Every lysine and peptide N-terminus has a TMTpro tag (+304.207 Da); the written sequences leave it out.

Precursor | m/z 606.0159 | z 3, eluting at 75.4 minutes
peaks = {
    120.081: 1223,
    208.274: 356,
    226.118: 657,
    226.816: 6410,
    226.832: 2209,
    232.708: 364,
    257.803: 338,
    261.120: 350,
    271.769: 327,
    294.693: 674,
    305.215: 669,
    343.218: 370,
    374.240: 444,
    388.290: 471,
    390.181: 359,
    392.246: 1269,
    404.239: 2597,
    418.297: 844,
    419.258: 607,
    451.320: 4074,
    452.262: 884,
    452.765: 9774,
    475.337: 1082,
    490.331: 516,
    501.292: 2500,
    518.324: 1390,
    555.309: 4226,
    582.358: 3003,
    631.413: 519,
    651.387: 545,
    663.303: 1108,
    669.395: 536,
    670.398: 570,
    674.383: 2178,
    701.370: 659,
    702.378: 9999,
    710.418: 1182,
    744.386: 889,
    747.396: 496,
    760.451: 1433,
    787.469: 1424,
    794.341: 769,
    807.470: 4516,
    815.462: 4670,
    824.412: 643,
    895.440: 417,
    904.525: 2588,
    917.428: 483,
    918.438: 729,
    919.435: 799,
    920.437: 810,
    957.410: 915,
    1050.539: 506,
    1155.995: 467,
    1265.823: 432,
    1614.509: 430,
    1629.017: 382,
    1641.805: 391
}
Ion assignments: b3 (702.38), y5++ (452.77), b4 (815.46), y4 (807.47), b2 (555.31), y1 (451.32), y2 (582.36), y4++ (404.24), y5 (904.53), y6++ (501.29), a3 (674.38), a4 (787.47), b1 (392.25), imm(F) (120.08), y3 (710.42), cleaved tag (305.22), internal-PQ (226.12)
Likeliest peptide: SYFIPPPQMK
Chance of being right: 99%
Other contenders: none in contention
PTMs: only the fixed ones | Calculated mass: 1815.0250 Da | Cleavages seen: 9 of 9 | Neutral mass: 1815.026 Da

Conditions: Proteolytic enzyme: trypsin. MS instrument: Orbitrap Fusion Lumos.